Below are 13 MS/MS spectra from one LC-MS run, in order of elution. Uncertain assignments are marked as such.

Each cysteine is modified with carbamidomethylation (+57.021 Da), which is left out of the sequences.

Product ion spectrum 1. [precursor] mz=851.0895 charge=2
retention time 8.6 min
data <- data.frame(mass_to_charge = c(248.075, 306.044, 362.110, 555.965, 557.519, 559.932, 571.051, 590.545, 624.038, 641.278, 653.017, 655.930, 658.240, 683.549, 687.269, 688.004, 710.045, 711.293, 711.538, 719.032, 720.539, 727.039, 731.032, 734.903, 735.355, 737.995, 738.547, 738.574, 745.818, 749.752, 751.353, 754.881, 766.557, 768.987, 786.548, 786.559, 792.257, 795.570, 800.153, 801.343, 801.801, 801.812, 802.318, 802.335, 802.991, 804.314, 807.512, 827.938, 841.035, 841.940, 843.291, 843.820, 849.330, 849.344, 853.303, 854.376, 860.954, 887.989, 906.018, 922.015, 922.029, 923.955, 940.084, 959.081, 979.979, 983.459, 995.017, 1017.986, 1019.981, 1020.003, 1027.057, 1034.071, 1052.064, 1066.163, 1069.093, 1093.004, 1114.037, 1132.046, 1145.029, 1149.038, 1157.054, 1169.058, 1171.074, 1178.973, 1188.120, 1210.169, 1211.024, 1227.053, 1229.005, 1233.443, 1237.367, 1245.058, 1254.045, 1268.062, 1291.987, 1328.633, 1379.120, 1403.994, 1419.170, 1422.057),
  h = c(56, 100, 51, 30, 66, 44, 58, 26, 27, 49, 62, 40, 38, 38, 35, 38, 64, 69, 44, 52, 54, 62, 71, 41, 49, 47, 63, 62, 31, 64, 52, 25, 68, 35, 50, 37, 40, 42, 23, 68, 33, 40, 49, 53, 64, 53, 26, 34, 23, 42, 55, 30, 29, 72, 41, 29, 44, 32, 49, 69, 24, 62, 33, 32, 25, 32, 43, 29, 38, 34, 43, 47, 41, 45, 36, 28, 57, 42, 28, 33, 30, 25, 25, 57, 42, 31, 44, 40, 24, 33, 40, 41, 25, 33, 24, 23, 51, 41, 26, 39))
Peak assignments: none
Rank 1: unknown
Measured neutral mass: 1700.164 Da

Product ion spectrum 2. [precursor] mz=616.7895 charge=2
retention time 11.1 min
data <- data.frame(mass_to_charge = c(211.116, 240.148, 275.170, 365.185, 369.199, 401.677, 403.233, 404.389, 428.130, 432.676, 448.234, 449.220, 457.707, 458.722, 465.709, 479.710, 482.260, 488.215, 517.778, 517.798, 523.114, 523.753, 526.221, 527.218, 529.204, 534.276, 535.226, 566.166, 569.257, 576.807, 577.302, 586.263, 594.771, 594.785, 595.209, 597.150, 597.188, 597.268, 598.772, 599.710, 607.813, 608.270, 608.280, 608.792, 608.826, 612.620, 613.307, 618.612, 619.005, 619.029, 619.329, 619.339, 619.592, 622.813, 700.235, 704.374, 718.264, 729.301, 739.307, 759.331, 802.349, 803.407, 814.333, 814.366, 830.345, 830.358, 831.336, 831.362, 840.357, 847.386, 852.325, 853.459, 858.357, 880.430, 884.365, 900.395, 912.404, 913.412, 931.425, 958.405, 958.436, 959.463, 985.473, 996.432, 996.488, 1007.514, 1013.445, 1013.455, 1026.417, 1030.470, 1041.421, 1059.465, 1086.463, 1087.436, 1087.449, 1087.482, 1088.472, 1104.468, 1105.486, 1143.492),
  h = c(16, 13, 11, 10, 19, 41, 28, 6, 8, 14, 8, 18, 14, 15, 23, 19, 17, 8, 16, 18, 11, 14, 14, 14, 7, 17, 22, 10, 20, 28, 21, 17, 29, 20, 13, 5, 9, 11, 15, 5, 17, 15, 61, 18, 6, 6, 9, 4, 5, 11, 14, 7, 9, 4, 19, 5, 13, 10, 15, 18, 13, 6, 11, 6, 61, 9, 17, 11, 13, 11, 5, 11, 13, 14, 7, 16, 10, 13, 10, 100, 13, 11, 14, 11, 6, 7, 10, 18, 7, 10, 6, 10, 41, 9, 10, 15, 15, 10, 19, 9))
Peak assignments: 275.170 -> y2 | 403.233 -> y3 | 479.710 -> b7(2+) | 535.226 -> b8-NH3(2+) | 608.270 -> parent-NH3(2+) | 700.235 -> b5-NH3 | 759.331 -> y5 | 802.349 -> a6 | 830.345 -> b6 | 958.405 -> b7 | 1013.445 -> y7-NH3 | 1030.470 -> y7 | 1086.463 -> b8
Rank 1: TTDRY(ph)IQQK
Chance of being right: 0.35
Measured neutral mass: 1231.564 Da

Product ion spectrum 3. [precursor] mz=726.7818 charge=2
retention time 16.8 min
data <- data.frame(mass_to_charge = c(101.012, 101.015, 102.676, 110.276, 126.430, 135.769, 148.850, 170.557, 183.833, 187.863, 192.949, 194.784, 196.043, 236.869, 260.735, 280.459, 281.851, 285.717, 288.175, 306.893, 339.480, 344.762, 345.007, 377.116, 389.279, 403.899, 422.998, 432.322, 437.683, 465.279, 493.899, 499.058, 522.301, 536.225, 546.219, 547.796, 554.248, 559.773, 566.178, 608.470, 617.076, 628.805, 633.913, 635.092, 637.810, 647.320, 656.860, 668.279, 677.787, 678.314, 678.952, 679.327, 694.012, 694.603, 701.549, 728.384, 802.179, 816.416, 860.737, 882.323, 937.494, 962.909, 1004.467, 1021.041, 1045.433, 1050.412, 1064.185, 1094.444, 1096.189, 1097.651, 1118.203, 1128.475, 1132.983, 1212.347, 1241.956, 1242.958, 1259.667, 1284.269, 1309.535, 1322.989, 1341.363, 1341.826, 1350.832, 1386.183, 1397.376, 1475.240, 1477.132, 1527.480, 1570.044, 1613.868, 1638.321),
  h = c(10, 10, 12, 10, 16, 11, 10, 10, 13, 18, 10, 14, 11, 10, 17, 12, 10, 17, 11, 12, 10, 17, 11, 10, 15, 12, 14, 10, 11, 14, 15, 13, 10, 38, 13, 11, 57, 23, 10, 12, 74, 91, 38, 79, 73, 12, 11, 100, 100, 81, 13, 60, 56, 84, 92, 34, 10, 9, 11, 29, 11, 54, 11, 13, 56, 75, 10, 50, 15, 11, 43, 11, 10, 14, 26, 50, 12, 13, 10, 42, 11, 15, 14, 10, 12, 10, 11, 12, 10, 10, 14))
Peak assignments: none
Rank 1: no reliable match
Measured neutral mass: 1451.549 Da

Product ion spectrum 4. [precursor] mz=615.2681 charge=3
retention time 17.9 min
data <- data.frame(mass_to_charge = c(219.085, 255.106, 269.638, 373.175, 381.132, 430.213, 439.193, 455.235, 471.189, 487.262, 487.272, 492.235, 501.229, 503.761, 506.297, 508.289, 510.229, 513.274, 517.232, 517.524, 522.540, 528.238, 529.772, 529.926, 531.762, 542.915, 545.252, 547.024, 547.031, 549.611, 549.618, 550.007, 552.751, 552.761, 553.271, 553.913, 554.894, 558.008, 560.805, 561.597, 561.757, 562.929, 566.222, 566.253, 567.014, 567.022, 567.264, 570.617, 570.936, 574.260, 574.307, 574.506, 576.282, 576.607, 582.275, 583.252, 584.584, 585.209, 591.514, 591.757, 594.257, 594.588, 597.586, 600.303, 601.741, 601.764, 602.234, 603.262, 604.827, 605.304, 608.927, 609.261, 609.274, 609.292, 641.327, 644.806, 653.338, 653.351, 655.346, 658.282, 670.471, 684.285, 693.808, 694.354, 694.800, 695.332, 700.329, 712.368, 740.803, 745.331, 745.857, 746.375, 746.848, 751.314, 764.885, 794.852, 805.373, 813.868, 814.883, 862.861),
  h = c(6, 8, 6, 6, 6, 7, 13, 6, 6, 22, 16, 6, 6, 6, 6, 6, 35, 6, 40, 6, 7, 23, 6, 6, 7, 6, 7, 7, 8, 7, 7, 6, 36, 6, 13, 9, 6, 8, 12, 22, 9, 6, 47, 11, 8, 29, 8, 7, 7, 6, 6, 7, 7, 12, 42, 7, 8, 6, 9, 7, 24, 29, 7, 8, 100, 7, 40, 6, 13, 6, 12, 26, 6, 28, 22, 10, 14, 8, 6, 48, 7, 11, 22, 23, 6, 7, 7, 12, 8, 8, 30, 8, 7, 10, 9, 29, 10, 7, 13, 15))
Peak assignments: none
Rank 1: none found
Measured neutral mass: 1842.782 Da

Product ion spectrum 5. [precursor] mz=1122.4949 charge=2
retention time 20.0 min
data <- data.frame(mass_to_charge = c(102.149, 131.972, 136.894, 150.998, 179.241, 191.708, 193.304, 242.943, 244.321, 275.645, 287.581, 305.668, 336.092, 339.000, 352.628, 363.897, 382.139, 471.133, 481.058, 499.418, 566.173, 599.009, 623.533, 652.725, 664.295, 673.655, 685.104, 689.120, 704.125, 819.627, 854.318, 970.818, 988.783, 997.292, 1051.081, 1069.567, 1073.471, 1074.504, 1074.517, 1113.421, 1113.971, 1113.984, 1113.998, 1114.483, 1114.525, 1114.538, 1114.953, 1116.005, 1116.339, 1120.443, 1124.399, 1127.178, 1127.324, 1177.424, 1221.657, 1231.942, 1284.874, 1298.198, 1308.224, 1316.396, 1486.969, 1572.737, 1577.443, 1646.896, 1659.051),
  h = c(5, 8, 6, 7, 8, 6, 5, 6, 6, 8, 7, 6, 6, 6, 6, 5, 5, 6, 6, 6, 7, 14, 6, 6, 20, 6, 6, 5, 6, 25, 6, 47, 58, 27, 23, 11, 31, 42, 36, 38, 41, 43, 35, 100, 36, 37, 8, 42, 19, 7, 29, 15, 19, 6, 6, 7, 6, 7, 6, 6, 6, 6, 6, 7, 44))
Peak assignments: none
Rank 1: no reliable match
Measured neutral mass: 2242.975 Da

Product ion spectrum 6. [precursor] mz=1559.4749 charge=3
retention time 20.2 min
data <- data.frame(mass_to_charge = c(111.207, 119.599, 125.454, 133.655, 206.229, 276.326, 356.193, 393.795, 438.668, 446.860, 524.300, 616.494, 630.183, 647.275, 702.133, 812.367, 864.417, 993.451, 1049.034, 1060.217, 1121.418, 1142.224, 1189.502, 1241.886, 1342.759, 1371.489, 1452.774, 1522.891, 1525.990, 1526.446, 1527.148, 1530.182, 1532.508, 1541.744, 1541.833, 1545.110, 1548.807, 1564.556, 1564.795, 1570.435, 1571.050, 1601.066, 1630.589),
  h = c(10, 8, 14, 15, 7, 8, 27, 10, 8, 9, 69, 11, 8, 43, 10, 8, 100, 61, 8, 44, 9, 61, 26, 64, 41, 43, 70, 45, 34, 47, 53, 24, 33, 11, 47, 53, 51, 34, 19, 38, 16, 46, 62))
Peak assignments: none
Rank 1: no confident match
Measured neutral mass: 4675.403 Da

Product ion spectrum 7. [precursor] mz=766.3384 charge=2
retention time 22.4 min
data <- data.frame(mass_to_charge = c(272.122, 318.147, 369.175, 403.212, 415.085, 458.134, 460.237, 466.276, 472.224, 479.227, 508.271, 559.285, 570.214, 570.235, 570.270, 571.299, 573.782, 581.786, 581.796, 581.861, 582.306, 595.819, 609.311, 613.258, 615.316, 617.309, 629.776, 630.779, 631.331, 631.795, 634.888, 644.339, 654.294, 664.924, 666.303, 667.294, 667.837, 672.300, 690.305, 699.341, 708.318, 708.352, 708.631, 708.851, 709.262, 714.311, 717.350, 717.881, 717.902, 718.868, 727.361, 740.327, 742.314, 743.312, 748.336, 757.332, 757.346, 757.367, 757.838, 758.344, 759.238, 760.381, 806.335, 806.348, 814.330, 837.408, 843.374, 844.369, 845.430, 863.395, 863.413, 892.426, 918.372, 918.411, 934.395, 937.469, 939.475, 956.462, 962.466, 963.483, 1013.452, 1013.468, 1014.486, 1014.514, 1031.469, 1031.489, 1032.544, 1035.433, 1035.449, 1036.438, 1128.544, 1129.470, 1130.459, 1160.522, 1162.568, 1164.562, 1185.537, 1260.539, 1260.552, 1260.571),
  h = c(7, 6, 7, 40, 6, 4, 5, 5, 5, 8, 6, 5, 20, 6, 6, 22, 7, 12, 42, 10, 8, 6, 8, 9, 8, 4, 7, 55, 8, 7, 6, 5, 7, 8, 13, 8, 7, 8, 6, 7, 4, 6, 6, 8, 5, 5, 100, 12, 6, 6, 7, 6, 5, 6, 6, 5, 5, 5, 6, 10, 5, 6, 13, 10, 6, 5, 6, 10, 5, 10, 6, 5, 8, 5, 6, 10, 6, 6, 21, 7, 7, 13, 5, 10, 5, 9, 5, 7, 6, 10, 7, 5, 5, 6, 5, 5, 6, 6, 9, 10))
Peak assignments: none
Rank 1: unknown
Measured neutral mass: 1530.662 Da

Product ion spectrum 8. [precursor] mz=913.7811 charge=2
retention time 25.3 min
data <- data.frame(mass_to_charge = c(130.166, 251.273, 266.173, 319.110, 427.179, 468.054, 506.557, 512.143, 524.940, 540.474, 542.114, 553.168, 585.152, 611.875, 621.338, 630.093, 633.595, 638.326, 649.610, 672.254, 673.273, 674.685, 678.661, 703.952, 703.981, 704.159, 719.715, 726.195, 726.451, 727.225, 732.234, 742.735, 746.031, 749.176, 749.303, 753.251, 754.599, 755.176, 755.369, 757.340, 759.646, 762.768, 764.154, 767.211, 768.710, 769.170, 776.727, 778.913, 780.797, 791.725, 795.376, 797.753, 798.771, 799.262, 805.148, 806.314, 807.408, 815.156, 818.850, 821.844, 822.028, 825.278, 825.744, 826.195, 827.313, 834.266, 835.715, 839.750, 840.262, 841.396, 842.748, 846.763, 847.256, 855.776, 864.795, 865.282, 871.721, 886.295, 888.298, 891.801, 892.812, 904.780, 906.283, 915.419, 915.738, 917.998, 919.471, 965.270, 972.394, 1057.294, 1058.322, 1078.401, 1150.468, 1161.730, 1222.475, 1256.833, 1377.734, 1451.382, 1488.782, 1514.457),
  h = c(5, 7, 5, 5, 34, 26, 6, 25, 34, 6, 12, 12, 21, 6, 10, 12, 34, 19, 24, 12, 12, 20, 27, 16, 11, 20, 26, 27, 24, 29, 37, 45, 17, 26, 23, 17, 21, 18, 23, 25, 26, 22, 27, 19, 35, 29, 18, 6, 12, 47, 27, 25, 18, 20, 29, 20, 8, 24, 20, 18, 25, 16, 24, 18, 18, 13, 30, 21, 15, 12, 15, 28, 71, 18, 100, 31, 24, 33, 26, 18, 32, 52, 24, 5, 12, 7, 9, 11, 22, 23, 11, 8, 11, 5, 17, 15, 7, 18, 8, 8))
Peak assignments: none
Rank 1: no reliable match
Measured neutral mass: 1825.548 Da

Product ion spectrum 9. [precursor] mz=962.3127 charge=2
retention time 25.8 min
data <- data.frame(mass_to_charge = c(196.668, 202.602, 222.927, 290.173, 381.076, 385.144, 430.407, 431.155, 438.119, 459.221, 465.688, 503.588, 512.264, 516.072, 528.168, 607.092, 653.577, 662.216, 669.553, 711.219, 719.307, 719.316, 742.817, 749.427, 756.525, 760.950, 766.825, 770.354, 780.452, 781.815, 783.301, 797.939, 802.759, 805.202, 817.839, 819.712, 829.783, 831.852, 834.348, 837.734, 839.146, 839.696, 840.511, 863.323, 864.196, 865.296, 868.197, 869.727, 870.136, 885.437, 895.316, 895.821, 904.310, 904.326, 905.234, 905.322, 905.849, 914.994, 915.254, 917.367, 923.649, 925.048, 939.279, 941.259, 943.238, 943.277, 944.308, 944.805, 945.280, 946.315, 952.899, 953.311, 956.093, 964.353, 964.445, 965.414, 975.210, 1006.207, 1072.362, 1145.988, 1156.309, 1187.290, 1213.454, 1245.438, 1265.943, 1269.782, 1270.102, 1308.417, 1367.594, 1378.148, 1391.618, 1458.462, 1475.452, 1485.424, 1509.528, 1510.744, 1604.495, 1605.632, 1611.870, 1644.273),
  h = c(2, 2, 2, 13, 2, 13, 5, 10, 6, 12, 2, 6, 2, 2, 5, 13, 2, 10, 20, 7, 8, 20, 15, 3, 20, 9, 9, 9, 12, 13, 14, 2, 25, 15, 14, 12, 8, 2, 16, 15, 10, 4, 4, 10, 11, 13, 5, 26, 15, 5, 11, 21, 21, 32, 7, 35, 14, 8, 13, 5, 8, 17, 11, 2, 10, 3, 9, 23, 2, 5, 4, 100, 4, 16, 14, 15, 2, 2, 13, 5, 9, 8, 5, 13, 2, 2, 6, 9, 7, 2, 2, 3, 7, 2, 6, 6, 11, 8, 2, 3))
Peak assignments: none
Rank 1: unidentified
Measured neutral mass: 1922.611 Da

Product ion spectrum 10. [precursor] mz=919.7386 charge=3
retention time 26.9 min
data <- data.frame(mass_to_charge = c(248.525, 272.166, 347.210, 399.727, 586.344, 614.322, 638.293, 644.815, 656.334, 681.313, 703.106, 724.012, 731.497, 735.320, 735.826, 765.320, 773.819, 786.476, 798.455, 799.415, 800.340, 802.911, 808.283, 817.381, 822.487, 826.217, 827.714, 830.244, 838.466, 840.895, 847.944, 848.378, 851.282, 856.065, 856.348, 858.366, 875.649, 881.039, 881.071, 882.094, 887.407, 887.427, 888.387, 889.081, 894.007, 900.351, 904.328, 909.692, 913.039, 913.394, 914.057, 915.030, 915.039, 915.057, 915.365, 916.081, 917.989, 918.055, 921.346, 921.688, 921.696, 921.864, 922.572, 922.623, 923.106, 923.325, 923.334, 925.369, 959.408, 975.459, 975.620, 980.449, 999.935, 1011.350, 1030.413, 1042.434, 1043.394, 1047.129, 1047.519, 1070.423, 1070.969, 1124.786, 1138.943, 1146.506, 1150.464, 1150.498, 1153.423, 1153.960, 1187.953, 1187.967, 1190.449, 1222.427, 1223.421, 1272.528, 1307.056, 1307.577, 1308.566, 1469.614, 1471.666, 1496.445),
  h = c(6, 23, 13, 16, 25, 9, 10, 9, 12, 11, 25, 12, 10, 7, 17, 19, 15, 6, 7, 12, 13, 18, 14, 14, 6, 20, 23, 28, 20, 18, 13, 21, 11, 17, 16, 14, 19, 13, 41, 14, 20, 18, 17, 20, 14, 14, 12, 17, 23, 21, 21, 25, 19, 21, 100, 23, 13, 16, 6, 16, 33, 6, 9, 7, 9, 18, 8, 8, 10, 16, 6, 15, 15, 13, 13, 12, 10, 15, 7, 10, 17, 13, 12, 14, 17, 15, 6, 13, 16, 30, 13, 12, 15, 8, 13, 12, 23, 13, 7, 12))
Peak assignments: none
Rank 1: no peptide assigned
Measured neutral mass: 2756.194 Da

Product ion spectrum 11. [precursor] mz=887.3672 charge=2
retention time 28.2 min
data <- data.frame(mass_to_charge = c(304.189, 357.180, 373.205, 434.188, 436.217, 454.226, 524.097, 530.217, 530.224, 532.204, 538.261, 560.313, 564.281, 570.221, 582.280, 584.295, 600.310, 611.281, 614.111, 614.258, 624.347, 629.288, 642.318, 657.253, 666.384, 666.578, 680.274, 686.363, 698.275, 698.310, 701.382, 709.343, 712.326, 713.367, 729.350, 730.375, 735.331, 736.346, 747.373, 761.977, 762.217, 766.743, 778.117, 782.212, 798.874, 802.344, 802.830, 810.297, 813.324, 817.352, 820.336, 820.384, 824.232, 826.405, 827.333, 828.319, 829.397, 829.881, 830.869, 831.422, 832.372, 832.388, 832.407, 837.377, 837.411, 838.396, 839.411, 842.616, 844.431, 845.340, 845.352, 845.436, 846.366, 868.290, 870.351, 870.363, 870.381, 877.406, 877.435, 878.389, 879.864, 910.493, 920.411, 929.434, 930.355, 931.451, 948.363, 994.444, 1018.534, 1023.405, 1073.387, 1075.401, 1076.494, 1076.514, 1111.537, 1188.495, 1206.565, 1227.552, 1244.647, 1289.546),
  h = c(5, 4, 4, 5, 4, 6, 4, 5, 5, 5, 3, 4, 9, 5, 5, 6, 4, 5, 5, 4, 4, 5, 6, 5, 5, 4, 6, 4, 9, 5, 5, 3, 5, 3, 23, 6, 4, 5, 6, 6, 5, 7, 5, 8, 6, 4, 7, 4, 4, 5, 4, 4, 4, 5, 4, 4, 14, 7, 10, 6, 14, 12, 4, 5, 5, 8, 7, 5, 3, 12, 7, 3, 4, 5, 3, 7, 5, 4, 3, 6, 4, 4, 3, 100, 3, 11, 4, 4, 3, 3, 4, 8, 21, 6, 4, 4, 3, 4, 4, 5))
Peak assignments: none
Rank 1: none found
Measured neutral mass: 1772.720 Da

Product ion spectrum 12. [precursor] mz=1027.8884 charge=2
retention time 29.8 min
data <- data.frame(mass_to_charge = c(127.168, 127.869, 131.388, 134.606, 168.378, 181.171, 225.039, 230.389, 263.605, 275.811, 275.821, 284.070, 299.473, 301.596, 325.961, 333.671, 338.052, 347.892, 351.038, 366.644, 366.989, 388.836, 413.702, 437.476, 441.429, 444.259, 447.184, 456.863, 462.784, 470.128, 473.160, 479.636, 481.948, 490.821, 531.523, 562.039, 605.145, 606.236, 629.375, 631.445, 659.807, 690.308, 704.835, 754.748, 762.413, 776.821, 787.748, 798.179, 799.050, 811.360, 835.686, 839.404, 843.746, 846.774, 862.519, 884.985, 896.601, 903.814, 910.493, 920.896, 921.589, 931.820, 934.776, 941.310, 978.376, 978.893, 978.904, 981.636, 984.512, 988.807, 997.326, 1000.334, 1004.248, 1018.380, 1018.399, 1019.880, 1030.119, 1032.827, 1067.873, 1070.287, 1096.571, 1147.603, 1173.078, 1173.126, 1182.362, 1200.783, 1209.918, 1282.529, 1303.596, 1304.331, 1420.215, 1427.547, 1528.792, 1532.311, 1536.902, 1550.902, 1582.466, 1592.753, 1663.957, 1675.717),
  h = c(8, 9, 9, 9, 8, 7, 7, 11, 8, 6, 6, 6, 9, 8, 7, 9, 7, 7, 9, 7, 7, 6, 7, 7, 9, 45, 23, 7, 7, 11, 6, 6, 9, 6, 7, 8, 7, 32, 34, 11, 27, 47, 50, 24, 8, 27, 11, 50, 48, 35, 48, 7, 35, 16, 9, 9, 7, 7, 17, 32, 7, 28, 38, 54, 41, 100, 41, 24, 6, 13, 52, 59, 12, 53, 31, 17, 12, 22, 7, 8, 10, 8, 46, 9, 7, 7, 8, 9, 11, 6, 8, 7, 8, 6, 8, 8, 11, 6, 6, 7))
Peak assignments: none
Rank 1: no confident match
Measured neutral mass: 2053.762 Da

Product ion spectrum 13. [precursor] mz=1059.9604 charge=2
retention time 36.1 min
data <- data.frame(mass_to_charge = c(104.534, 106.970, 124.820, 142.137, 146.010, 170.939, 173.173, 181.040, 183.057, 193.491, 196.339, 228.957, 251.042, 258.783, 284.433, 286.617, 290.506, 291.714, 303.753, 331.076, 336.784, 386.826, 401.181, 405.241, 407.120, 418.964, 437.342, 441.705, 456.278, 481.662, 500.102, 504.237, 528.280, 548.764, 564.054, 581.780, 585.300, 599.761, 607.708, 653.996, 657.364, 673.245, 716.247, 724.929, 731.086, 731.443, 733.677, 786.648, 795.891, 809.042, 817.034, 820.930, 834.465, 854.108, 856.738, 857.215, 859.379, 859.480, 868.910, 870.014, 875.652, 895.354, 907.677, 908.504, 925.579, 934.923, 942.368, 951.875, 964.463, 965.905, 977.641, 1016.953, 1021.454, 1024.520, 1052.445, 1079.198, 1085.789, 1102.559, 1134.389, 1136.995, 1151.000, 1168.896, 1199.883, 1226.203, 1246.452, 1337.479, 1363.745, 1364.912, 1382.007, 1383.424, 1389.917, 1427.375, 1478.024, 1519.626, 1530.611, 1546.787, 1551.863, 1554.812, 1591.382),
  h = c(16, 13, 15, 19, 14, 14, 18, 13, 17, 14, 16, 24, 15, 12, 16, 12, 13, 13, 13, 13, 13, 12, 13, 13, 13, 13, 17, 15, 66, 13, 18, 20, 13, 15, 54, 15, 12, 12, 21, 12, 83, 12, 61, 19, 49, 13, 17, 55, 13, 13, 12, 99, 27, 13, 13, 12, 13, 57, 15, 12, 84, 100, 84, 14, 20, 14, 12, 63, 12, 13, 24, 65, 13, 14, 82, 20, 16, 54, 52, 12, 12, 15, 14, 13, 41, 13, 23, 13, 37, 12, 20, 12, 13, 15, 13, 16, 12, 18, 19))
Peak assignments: none
Rank 1: unknown
Measured neutral mass: 2117.906 Da

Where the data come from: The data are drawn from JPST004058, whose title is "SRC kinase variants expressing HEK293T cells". The sample is from Homo sapiens. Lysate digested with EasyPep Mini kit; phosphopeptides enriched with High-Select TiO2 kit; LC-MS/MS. The protein sample was treated with trypsin for digestion.